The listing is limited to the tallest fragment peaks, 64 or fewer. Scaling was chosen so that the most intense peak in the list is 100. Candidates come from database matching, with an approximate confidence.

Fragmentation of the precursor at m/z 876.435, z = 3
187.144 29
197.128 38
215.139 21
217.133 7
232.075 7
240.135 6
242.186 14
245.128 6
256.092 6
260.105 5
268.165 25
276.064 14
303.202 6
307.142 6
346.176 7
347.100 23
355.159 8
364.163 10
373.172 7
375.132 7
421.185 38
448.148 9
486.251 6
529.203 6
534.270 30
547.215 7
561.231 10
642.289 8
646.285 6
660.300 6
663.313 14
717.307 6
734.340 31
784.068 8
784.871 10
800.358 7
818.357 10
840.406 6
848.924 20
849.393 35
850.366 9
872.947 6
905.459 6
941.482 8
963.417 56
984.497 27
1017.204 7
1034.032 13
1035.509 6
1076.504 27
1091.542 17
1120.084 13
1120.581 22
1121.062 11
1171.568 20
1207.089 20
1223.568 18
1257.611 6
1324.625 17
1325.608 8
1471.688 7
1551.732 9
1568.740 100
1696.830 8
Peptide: LTAC(+57.02)DVSALKPFTFLNDAEIGGC(+57.02)K - secure
Mods: carbamidomethylation on C4 and carbamidomethylation on C23 | Calculated mass: 2626.2771 Da | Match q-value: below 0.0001 | Protein's organism: Bacillus atrophaeus | Neutral mass: 2626.283 Da
Annotation: y14 (1568.74), y9 (963.42), b2-H2O (197.13), y4 (421.19), y7 (734.34), y5 (534.27), a2 (187.14), y10 (1076.50), y18 2+ (984.50), b3-H2O (268.17), int AC(+57.02)D (347.10), b2 (215.14), y22 2+ (1207.09), y15 2+ (848.92), y21 2+ (1171.57), y11 (1223.57), y20 2+ (1091.54), y12 (1324.63), int LK (242.19), y6 (663.31), int C(+57.02)D (276.06), y19 2+ (1034.03), y14 2+ (784.87), b5 (561.23), y3 (364.16), y14-NH3 (1551.73), int TAC(+57.02)D (448.15), y15 (1696.83), b6-H2O (642.29), y13 (1471.69), int C(+57.02)DV (375.13), int AC(+57.02) (232.08), int PF-CO (217.13), b8-H2O (800.36), int PFT (346.18), int DVSA (373.17), y6-NH3 (646.29), y16 2+ (905.46), y2 (307.14), int PF (245.13), y15-NH3 2+ (840.41), y23 2+ (1257.61), b6 (660.30)

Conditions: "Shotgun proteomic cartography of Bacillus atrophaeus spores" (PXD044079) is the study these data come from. The analysed material came from Bacillus atrophaeus ATCC 9372. Experimental condition: strain: ATCC 9372; material: spores; extract: SDS-PAGE single band, trypsin digest. Proteins were proteolysed with trypsin. Analysis was carried out on Q Exactive HF.